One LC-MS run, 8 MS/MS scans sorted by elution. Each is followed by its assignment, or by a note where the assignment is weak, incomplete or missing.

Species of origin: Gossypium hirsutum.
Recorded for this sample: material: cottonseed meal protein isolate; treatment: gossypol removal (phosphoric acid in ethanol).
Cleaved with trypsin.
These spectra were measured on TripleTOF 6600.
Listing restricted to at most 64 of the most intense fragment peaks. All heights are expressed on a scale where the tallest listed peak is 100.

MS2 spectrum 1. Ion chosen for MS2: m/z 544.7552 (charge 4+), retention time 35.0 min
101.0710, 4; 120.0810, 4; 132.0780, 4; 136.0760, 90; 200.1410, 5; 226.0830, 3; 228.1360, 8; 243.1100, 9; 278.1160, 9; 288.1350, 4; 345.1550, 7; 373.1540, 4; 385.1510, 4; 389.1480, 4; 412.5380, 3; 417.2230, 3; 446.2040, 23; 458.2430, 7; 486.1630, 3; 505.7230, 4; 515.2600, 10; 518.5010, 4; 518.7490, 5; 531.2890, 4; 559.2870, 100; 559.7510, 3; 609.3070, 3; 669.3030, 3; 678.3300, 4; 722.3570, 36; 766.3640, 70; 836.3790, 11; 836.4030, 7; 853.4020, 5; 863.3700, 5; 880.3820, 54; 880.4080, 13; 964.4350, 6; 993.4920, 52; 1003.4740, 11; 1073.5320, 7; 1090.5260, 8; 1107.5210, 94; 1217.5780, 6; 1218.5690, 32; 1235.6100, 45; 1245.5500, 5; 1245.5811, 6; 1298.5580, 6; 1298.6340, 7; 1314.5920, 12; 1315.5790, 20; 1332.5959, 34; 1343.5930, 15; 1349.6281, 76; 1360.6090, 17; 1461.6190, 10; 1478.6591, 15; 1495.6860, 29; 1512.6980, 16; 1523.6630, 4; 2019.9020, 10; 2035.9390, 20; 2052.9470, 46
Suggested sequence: unassigned
Neutral mass: 2174.992 Da

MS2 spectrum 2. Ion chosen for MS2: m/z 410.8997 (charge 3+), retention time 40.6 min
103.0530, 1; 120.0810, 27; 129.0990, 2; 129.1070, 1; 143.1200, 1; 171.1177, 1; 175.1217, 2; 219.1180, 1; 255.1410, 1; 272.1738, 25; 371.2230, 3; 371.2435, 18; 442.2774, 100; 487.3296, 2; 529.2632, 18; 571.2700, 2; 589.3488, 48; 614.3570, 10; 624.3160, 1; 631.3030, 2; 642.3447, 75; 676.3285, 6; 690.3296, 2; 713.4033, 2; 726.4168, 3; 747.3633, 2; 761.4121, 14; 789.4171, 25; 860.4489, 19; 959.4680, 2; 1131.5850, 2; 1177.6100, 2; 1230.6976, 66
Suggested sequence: VKEGDIFAVPR [95%]
PTMs: none
Calculated mass: 1229.6768 Da
Protein: Vicilin-like seed storage protein At2g18540 isoform X1 (LOC107896407, A0A1U8IG12)
Neutral mass: 1229.677 Da
Residues the ladder does not order: V1-D5
Fragment matches: immonium F (120.0810); y1 (175.1217); y2-NH3 (255.1410); y2 (272.1738); y3 (371.2435); y4 (442.2774); b5 (529.2632); y5 (589.3488); a6 (614.3570); b6 (642.3447); b7 (789.4171); b8 (860.4489)

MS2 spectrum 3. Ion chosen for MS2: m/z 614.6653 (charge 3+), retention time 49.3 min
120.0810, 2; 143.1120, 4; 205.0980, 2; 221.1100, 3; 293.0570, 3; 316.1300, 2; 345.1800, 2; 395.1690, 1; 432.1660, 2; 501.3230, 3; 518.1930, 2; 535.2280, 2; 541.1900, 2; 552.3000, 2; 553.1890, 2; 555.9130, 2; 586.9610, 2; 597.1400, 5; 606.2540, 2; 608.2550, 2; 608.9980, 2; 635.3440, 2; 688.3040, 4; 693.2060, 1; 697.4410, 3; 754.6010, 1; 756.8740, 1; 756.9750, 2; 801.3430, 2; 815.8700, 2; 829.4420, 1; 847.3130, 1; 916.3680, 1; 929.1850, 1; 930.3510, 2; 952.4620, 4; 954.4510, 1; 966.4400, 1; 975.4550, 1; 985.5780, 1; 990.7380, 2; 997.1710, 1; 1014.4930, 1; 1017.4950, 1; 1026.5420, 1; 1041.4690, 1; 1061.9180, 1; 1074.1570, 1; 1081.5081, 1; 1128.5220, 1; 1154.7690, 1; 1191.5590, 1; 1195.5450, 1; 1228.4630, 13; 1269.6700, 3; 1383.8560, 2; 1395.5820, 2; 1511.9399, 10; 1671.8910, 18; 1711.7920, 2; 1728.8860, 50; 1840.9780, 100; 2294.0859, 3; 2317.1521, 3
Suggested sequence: IGC(+57.02)ELDLTDKPVGLGVR [55%]; alternatively anything else [45%]
Neutral mass: 1840.974 Da
Fragment matches: internal TDK (345.1800); y5 (501.3230); internal C(+57.02)ELD (518.1930); prec-NH3+++ (608.9980); b6 (688.3040); y7 (697.4410); b10-NH3 (1128.5220); y15 (1671.8910)

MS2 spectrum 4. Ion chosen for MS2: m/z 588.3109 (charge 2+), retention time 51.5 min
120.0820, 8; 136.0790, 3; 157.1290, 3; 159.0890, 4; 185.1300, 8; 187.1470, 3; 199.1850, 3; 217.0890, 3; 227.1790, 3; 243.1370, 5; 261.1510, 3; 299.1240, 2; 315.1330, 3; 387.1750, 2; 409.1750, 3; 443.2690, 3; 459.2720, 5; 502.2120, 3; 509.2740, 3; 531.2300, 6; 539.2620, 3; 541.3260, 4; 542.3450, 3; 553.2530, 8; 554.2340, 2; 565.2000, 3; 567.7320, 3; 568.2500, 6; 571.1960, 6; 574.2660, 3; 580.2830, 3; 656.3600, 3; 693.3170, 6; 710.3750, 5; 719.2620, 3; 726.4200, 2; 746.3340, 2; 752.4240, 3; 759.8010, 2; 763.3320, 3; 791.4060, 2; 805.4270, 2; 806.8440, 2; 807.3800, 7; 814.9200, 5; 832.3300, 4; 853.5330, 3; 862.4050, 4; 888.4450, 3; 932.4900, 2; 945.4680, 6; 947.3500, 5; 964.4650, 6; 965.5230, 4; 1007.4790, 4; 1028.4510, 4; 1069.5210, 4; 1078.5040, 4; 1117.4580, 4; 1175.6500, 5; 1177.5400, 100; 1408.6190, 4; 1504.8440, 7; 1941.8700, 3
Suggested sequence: none found
Neutral mass: 1174.607 Da

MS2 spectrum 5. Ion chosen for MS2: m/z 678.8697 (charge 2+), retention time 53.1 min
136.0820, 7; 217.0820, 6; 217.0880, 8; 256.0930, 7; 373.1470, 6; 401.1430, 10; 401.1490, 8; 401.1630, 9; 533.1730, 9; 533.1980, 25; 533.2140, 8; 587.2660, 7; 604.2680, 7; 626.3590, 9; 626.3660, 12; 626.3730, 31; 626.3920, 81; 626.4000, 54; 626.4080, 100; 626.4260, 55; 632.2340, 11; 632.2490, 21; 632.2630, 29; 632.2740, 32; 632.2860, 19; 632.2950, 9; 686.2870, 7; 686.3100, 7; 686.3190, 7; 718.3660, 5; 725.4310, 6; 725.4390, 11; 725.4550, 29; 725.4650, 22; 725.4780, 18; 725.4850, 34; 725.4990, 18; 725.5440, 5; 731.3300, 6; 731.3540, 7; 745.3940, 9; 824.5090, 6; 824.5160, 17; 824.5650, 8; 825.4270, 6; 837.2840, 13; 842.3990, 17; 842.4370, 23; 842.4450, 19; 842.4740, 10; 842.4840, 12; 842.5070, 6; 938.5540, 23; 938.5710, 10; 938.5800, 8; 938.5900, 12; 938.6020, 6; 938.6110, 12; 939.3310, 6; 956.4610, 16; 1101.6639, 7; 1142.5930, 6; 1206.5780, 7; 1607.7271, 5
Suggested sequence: unidentified
Neutral mass: 1355.725 Da

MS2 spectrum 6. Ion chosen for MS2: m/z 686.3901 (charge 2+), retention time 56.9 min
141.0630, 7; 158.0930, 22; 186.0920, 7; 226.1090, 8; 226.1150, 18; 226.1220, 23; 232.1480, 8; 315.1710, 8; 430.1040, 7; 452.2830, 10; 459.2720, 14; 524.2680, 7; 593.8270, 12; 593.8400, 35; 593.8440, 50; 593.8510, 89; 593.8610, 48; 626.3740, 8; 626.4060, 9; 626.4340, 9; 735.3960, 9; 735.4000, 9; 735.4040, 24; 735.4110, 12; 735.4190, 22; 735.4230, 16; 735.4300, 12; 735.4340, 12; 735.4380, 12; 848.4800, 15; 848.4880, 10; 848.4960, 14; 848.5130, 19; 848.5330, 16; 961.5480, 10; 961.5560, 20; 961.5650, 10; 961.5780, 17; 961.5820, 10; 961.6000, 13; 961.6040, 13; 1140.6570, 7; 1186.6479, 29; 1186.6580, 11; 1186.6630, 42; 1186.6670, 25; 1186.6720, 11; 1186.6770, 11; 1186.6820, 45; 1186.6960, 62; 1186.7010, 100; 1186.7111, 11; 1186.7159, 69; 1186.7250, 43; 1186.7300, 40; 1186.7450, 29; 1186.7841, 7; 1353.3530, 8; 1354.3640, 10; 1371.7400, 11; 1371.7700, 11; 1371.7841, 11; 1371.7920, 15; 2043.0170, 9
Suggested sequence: none found
Neutral mass: 1370.766 Da

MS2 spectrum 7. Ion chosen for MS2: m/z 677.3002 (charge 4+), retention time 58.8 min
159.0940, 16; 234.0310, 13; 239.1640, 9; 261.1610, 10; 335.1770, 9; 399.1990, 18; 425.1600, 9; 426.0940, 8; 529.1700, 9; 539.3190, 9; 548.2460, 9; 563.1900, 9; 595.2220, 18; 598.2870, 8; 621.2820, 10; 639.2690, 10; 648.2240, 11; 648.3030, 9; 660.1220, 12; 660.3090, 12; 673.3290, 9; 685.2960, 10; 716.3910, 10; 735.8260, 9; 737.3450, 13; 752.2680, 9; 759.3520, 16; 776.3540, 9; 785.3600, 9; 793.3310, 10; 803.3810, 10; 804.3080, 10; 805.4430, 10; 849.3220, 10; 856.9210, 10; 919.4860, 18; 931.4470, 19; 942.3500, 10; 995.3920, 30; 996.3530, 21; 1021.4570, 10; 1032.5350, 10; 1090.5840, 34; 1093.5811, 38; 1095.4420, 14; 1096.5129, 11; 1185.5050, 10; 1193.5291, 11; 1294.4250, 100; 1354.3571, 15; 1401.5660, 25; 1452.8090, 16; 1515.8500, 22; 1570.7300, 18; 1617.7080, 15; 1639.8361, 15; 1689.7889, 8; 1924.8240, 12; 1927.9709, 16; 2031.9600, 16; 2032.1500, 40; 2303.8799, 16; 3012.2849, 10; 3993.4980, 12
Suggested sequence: not identified
Neutral mass: 2705.172 Da

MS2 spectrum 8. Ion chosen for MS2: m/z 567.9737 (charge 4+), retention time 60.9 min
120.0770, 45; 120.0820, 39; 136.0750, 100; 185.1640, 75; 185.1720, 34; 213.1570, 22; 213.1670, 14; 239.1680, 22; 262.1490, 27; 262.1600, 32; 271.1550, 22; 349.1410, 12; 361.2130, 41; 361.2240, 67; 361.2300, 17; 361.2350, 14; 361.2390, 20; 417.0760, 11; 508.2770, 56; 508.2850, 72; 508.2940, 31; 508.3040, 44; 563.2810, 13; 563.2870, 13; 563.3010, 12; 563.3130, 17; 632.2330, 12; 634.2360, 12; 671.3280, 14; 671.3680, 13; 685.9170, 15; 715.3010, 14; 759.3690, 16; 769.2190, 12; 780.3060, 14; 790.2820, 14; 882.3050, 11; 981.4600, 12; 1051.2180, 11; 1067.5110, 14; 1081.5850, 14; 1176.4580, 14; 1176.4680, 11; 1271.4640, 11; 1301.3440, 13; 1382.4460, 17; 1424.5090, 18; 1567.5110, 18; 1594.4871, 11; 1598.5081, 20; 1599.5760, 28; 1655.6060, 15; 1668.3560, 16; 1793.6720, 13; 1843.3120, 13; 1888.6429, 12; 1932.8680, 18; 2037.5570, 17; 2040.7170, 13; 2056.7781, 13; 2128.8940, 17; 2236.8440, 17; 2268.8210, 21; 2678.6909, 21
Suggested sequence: not identified
Neutral mass: 2267.866 Da